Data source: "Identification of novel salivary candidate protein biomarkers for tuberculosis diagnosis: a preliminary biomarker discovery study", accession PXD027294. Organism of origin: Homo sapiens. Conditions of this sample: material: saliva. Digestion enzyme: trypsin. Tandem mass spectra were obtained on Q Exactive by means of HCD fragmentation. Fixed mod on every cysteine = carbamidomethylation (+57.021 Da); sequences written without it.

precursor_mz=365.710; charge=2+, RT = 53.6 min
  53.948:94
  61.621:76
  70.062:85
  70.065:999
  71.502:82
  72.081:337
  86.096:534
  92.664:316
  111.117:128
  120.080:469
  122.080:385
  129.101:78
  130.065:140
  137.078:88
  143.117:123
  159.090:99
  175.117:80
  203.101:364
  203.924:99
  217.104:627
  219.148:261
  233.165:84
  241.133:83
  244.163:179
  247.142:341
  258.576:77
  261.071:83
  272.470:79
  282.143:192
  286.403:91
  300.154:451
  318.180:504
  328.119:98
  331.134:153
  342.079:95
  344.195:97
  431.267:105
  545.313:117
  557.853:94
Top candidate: VFAIPPS
Confidence: more likely than not
Annotation: 70.07: P immonium | 72.08: V immonium | 86.10: L/I immonium | 120.08: F immonium | 203.10: y2 | 219.15: a2 | 247.14: b2 | 282.14: y3-18 | 300.15: y3 | 318.18: b3 | 431.27: b4